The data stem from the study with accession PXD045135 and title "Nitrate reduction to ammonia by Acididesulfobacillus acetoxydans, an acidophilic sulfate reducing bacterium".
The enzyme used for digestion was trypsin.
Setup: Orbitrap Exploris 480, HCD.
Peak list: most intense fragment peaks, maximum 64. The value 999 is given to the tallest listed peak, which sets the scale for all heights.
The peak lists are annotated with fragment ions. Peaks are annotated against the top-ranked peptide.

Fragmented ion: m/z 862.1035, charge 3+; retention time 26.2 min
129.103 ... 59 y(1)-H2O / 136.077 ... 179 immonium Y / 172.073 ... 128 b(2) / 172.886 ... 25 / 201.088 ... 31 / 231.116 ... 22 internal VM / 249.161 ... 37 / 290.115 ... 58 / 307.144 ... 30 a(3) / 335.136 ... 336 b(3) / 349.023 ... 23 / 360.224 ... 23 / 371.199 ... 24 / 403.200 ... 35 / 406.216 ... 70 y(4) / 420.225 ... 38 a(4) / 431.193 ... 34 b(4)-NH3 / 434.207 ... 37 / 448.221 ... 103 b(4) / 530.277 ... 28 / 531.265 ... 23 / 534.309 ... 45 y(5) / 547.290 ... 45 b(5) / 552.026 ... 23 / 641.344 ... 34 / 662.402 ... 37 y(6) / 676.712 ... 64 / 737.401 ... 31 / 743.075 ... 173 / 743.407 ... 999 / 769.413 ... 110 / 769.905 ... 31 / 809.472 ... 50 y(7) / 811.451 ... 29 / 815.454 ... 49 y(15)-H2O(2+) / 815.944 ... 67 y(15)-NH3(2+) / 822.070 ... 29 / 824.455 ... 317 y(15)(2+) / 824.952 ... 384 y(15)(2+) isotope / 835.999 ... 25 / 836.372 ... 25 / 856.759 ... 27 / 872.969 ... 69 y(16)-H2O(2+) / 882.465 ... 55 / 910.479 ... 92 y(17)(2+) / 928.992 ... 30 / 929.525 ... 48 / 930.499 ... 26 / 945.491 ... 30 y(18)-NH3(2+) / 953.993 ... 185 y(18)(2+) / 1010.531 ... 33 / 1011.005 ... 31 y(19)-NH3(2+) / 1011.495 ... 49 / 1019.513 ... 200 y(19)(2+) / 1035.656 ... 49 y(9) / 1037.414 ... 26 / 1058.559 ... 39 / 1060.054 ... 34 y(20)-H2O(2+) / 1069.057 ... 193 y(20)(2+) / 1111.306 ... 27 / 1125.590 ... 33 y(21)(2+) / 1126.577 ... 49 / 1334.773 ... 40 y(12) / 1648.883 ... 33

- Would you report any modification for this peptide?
  No, none.

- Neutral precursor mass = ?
  Applying (m/z − 1.00728) × 3 yields 2583.289 Da.

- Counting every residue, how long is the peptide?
  24 residues.

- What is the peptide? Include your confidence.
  {"GNYIVMSGDPTDNNALLFKKGAMK": "high, 99%"}

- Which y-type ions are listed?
  y4, y5, y6, y7, y9, y12, y15, y17, y18, y19, y20 and y21.

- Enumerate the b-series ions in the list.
  b2, b3, b4 and b5.

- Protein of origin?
  D-xylose-binding periplasmic protein (DEACI_2805, A0A8S0XCH0), residues 166 to 189.

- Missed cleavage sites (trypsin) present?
  2 missed: after K19 and K20.